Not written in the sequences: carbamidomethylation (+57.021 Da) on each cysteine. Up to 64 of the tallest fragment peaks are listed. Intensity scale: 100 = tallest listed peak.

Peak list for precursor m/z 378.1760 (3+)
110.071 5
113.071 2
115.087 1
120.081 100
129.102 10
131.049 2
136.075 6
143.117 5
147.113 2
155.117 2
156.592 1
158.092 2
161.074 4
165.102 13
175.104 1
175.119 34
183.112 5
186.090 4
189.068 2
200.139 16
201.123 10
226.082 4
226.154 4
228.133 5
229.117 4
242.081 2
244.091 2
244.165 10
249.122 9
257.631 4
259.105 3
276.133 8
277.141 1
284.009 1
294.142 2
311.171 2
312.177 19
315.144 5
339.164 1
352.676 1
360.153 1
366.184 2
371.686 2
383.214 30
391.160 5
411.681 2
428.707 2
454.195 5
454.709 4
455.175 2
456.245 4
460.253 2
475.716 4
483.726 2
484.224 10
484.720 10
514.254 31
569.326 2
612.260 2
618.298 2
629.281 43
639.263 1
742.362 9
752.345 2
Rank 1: FQN(+0.98)LDMAHR [65%]; FQ(+0.98)NLDMAHR [30%]
Positional isomers that this scan does not fully resolve.
Protein match: Putative RNA-binding protein 15B (RBM15B, Q8NDT2)
Position in protein: 384-392
Taxon: Homo sapiens
Interpreted peaks (top candidate): 110.071 imm(H) | 120.081 imm(F) | 156.592 y2(2+) | 158.092 y1-NH3 | 175.119 y1 | 201.123 int(N(+0.98)L-CO) | 229.117 int(N(+0.98)L) | 244.091 int(QN(+0.98)) | 257.631 y4(2+) | 259.105 b2-NH3 | 276.133 b2 | 312.177 y2 | 315.144 y5(2+) | 366.184 y3-NH3 | 371.686 y6(2+) | 383.214 y3 | 391.160 b3 | 484.224 y8-H2O(2+) | 484.720 y8-NH3(2+) | 514.254 y4 | 612.260 y5-NH3 | 629.281 y5 | 742.362 y6

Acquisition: Derived from Homo sapiens. Peptides were generated by digestion with trypsin. The experiment used HCD for fragmentation.